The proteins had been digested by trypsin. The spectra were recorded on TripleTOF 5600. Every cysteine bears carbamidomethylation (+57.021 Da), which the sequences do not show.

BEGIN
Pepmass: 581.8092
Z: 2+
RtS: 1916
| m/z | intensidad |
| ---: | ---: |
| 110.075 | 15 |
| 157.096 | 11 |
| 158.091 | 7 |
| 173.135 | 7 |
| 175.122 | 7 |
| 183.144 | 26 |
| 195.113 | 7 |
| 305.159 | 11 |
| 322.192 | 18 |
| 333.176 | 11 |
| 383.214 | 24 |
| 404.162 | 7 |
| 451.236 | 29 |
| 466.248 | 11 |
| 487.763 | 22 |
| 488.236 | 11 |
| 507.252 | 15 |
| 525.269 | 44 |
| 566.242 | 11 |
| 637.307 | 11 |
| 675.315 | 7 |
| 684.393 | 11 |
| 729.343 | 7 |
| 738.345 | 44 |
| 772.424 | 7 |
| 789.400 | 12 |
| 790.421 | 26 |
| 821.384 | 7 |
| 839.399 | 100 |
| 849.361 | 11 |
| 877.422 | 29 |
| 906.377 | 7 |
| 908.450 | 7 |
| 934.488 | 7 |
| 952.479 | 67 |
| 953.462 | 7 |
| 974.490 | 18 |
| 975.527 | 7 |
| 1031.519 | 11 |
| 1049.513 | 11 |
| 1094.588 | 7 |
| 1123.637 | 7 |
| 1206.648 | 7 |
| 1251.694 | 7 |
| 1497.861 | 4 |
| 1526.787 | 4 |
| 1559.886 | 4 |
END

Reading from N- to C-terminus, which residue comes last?
R, arginine.

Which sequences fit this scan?
IPLTTADEFR
Conf.: 0.99

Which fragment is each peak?
158.091,y1-NH3+
175.122,y1+
305.159,y2-NH3+
322.192,y2+
451.236,y3+
525.269,y9++
637.307,y5+
738.345,y6+
821.384,y7-H2O+
839.399,y7+
934.488,y8-H2O+
952.479,y8+
1031.519,y9-H2O+
1049.513,y9+

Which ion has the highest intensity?
At m/z 839.399: y7+, corresponding to the last 7 residues (TTADEFR), charge 1+.

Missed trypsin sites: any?
Missed cleavages: none.

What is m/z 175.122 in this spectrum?
The peak at m/z 175.122 is assigned to y1+, which represents the last residue (R), charge 1+.